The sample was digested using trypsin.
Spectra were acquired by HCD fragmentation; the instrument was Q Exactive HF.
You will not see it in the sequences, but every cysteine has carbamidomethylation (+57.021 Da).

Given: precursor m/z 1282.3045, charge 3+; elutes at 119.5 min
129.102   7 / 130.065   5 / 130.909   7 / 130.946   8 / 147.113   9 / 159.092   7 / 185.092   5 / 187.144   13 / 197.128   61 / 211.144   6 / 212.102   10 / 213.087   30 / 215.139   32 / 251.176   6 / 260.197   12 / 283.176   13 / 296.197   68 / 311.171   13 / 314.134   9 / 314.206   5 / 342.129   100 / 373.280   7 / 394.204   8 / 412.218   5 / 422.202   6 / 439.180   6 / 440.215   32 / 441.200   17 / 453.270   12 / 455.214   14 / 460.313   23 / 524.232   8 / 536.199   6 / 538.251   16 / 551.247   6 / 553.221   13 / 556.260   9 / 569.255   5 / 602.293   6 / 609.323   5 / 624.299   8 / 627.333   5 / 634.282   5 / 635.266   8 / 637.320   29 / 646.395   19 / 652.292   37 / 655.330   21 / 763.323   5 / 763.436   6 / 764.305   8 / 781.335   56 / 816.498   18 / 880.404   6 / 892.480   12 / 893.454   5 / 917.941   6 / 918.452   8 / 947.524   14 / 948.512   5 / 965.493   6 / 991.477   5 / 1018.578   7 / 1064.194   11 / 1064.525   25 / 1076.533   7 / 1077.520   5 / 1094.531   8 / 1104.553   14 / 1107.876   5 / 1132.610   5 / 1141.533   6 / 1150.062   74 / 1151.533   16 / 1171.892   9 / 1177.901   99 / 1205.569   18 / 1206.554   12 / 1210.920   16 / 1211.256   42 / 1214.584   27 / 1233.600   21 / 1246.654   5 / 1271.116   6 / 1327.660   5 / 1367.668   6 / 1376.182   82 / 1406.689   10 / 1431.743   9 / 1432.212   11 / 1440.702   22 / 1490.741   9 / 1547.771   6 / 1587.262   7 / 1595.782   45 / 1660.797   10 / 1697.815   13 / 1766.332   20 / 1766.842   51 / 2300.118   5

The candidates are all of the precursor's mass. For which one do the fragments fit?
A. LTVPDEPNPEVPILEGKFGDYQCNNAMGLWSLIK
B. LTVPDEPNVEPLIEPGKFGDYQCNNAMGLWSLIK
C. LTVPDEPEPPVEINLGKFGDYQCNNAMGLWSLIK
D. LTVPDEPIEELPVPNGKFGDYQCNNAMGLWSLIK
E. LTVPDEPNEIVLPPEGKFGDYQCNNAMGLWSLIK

B fits best. The b and y ion matches total 19 for A, 25 for B, 18 for C, 19 for D and 19 for E.

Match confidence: 0.99
Fragment ions: 342.129 [int. PDE] | 1177.901 [y31^3+] | 1376.182 [y24^2+] | 1150.062 [y20^2+] | 296.197 [b3-18] | 197.128 [b2-18] | 1766.842 [y31^2+ isotope] | 1595.782 [y28^2+] | 1211.256 [y32^3+ isotope] | 652.292 [int. PDEPNV] | 440.215 [int. EPNV] | 215.139 [b2] | 213.087 [int. PD] | 637.320 [b6-18] | 1214.584 [y21^2+] | 460.313 [y4] | 1440.702 [y25^2+] | 655.330 [b6] | 1766.332 [y31^2+] | 646.395 [y5] | 1205.569 [y21-18^2+] | 816.498 [y7] | 441.200 [int. VPDE] | 1210.920 [y32^3+] | 283.176 [int. PGK] | 553.221 [int. PDEPN] | 311.171 [int. PNV] | 1697.815 [y14] | 187.144 [y3^2+] | 260.197 [y2] | 453.270 [int. EPLI] | 1406.689 [y12] | 212.102 [int. PN] | 147.113 [y1] | 1094.531 [b10] | 1018.578 [y9] | 1076.533 [b10-18] | 373.280 [y3] | 1587.262 [y28-17^2+] | 129.102 [y1-18] | 159.092 [W immonium] | 1271.116 [y22^2+] | 439.180 [int. PDEP] | 602.293 [int. PGKFGD] | 965.493 [b9] | 1141.533 [y20-17^2+] | 1367.668 [y24-17^2+] | 211.144 [int. PL] | 1246.654 [y11] | 185.092 [int. PD-28] | 1132.610 [y10] | 314.206 [b3] | 627.333 [a6] | 412.218 [int. EPGK] | 1077.520 [b10-17] | 1327.660 [y23^2+]